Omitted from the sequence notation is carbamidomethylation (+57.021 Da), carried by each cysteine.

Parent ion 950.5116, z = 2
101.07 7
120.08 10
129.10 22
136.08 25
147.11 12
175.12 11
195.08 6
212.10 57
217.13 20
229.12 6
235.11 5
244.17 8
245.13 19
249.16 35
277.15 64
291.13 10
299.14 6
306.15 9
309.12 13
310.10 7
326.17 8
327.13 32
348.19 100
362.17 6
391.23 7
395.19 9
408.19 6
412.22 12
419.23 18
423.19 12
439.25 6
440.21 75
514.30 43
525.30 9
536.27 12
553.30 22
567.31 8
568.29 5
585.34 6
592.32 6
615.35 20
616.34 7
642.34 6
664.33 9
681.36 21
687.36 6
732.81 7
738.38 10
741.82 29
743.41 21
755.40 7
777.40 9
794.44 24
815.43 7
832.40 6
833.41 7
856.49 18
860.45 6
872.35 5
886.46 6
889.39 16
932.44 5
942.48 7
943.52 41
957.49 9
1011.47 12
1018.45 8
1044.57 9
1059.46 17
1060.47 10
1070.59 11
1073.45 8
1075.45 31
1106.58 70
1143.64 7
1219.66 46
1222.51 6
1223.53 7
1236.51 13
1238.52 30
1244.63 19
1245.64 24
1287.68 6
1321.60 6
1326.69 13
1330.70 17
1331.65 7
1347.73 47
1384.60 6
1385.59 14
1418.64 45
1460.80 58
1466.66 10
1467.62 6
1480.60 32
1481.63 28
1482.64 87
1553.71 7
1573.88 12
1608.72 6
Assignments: 101.07 is imm. Q, 129.10 is y1-H2O, 136.08 is imm. Y, 147.11 is y1, 195.08 is b2-NH3, 212.10 is b2, 229.12 is int. DI, 309.12 is b3-H2O, 310.10 is b3-NH3, 326.17 is int. PDI, 327.13 is b3, 412.22 is a4, 423.19 is b4-NH3, 440.21 is b4, 514.30 is y5, 525.30 is a5, 536.27 is b5-NH3, 553.30 is b5, 567.31 is int. PDIIQ, 615.35 is y6, 664.33 is b6-NH3, 681.36 is b6, 743.41 is y7, 794.44 is b7, 856.49 is y8, 943.52 is y9, 957.49 is b8, 1106.58 is y10, 1219.66 is y11, 1330.70 is y12-NH3, 1347.73 is y12, 1460.80 is y13, 1573.88 is y14
Proposed peptide: NPDIIQLYSLQTPNGVK
How sure: 99%
Modified residues: none; Molecular formula: C85H138N22O27; Share of listed intensity explained: 44%; Bonds covered: 12 of 16; Observed mass: 1899.009 Da; Order not fixed by the main ion series: N1-P2, P13-V16
Looks chimeric with: LYAAPFYGESSM[+15.9949]VMYR (2+, m/z 950.93): 175.12 is y1, 277.15 is b2, 348.19 is b3, 419.23 is b4, 568.29 is y4, 889.39 is y7, 1238.52 is y10, 1385.59 is y11, 1482.64 is y12

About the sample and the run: Enzymatic digestion was performed using trypsin. Instrument: Orbitrap Exploris 480; fragmentation: HCD.